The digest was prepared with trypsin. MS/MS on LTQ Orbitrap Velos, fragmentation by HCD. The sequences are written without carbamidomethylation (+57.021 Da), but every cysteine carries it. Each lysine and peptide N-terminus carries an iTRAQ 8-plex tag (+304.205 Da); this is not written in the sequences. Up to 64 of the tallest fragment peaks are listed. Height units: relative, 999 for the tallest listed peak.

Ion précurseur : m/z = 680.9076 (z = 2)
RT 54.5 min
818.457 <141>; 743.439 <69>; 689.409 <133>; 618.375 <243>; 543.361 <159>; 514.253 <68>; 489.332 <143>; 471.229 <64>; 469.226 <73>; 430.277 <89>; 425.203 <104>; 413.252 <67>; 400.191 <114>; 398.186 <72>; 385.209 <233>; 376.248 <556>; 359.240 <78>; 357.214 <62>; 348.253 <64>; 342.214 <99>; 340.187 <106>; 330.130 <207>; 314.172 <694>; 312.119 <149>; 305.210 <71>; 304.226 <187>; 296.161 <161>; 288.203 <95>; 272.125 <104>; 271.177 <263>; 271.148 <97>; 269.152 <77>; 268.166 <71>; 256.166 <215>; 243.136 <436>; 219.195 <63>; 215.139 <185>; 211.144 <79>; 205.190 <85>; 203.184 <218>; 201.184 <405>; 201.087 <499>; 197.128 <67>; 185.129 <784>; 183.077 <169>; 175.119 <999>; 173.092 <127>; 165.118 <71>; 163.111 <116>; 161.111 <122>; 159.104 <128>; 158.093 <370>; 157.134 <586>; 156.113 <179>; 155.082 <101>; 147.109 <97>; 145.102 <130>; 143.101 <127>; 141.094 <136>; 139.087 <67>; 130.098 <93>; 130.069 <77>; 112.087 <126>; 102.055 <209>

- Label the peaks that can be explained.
  y1 +R = 175.119; y2 +L = 288.203; y3 +A = 359.240; y4 +A = 430.277; y5 +L = 543.361; y7 +AE = 743.439; b1 +A = 376.248; b2 +L = 489.332; b3 +E = 618.375; b4 +A = 689.409; b5 +E = 818.457; y1-NH3 = 158.093; y2-NH3 = 271.177; y3-NH3 = 342.214; y4-NH3 = 413.252; a1 = 348.253; LAA internal = 256.166; LEA-H2O internal = 296.161; EAE-H2O internal = 312.119; LEA internal = 314.172; EAE internal = 330.130; AELA internal = 385.209; immonium E = 102.055; immonium R-NH3 = 112.087; cleaved tag = 305.210

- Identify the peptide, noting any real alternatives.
  ALEAELAALR
Chance of being right: 99%